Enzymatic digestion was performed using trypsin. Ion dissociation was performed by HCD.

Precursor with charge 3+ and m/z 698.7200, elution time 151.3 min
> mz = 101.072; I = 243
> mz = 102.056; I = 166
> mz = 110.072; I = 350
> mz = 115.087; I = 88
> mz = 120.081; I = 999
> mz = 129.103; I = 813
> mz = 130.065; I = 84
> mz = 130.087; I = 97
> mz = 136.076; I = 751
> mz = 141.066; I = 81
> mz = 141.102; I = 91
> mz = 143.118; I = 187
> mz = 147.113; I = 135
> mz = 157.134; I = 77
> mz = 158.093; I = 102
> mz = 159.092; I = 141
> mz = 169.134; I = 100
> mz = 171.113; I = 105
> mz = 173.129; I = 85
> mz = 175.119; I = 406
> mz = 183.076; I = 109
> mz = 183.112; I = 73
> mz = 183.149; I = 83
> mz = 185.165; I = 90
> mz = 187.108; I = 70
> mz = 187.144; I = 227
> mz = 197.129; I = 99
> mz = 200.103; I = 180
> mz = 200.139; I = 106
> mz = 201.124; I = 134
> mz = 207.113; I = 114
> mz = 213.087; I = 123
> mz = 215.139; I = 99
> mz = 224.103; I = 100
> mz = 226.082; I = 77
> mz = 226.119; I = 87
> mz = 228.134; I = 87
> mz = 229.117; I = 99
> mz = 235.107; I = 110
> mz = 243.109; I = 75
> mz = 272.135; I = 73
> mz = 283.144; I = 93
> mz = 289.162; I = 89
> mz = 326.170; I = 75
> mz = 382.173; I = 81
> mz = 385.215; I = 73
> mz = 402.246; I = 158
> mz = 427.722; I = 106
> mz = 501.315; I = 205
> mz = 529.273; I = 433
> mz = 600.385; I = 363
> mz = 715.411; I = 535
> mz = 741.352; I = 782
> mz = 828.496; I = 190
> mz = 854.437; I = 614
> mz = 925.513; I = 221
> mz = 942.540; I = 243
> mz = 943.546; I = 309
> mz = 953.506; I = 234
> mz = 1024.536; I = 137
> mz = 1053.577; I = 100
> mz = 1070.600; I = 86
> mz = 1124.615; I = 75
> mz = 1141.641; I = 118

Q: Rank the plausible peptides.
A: GLRSDPDLVAQNIDVVLNR, high, 90%

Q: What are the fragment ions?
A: b7 (741.352) | b8 (854.437) | y6 (715.411) | b5 (529.273) | y1 (175.119) | y5 (600.385) | imm Q (101.072) | y8 (942.540) | b9 (953.506) | y8-NH3 (925.513) | y4 (501.315) | y7 (828.496) | a2 (143.118) | int. AQ (200.103) | y3 (402.246) | b10 (1024.536) | int. DL-CO (201.124) | int. DP (213.087) | y10 (1141.641) | b8 2+ (427.722) | int. NI-CO (200.139) | b2 (171.113) | y1-NH3 (158.093) | y9-NH3 (1053.577) | int. DL (229.117) | y2 (289.162) | int. NI (228.134) | y9 (1070.600) | int. PDL (326.170) | int. QN (243.109) | y10-NH3 (1124.615) | y2-NH3 (272.135)